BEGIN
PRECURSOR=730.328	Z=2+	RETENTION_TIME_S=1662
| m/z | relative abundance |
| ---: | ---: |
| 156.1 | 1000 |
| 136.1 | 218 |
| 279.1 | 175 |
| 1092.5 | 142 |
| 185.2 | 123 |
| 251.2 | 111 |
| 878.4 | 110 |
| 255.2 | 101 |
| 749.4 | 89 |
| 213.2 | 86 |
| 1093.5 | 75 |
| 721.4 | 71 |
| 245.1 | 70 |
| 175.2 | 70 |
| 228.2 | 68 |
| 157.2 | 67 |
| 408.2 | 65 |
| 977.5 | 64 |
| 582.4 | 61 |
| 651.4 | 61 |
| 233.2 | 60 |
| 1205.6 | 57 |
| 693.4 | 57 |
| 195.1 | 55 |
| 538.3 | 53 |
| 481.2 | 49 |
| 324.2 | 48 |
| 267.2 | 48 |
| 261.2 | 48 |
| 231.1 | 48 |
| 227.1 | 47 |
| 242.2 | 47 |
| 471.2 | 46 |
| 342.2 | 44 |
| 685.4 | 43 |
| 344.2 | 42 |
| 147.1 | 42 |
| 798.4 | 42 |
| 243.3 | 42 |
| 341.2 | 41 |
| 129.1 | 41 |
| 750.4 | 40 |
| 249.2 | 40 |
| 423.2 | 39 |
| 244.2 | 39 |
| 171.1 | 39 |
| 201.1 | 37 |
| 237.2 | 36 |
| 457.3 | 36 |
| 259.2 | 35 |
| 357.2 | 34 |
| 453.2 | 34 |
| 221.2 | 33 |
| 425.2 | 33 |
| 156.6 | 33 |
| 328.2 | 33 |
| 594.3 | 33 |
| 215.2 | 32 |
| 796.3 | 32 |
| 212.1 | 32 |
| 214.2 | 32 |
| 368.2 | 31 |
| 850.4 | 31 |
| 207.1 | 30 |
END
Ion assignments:
m/z 156.1: y1
m/z 279.1: b2
m/z 1092.5: b9
m/z 251.2: a2
m/z 878.4: b7
m/z 255.2: y2
m/z 749.4: b6
m/z 1093.5: b9 13C
m/z 408.2: b3
m/z 977.5: b8
m/z 582.4: y5
m/z 1205.6: b10
m/z 693.4: y6-H2O
m/z 261.2: b2-H2O
m/z 750.4: b6 13C
m/z 237.2: y2-H2O
m/z 594.3: b5-H2O
m/z 368.2: y3
m/z 850.4: a7
Sequence: YDEFGHEVDLVH
ID confidence: 99%
Other possibilities: n/a
Modifications: none | Monoisotopic mass: 1458.6416 Da | Explained intensity: 50% | Neutral mass: 1458.641 Da | Peptide ends: one end was not made by the enzyme

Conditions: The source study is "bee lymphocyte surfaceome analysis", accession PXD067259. The sample was prepared from Apis mellifera. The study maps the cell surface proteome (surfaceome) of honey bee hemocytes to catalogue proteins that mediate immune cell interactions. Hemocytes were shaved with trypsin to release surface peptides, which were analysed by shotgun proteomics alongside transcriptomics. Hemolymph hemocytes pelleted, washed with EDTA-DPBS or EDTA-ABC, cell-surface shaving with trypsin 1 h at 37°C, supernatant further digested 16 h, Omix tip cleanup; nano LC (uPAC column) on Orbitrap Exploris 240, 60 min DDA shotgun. Sample conditions: material: hemocytes; extract: cell-surface tryptic shaving peptides. Protease: trypsin. Mass spectrometer: Orbitrap Exploris 240. Fragmentation method: HCD. MS2 resolution: low (0.5 m/z tolerance).